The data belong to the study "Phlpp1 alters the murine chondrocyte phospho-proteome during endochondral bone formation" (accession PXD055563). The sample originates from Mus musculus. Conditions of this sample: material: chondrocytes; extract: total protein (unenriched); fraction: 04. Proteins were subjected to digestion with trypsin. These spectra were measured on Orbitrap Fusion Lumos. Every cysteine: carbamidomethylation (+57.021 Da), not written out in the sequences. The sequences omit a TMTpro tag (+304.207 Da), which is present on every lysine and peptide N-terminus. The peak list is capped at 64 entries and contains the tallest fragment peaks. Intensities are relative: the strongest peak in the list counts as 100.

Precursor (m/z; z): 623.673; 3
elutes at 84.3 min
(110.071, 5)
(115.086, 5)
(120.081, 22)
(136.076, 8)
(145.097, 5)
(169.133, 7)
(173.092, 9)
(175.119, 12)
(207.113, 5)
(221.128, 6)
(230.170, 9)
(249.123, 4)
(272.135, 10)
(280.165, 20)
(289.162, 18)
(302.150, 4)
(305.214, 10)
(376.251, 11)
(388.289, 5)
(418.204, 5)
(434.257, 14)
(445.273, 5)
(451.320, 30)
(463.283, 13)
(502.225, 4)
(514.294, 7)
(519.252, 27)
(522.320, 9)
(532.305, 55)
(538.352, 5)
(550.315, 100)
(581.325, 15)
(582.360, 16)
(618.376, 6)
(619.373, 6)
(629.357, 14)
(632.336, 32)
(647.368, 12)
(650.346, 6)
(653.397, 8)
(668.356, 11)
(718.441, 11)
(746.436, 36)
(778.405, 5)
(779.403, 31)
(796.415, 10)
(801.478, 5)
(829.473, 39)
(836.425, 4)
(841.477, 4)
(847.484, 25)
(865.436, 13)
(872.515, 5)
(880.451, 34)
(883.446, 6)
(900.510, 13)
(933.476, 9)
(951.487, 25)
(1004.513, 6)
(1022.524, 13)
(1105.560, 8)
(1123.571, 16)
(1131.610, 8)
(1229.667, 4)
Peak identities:
  175.119 y1 +R
  289.162 y2 +N
  418.204 y3 +E
  519.252 y4 +T
  632.336 y5 +I
  779.403 y6 +F
  880.451 y7 +T
  951.487 y8 +A
  1022.524 y9 +A
  1123.571 y10 +T
  376.251 b1 +A
  463.283 b2 +S
  550.315 b3 +S
  647.368 b4 +P
  746.436 b5 +V
  847.484 b6 +T
  272.135 y2-17
  502.225 y4-17
  933.476 y8-18
  1004.513 y9-18
  1105.560 y10-18
  445.273 b2-18
  532.305 b3-18
  629.357 b4-18
  829.473 b6-18
  900.510 b7-18
  522.320 a3
  619.373 a4
  718.441 a5
  145.097 internal TA-28
  173.092 internal TA
  221.128 internal TF-28
  249.123 internal TF
  120.081 immonium F
  305.214 whole tag
Top hit: ASSPVTAATFITENR - very high, 99%
Modified residues: only the fixed ones | Calculated monoisotopic mass: 1867.9964 Da | Explained intensity: 72% | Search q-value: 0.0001 | Observed mass: 1867.997 Da | Residues whose order the peaks leave open: none
Another precursor seems to contribute: EFSQSFDAAMK/3 at m/z 623.66, with y1 451.320, b2 581.325, y2 582.360, y3 653.397, b3 668.356, b4 796.415, b5 883.446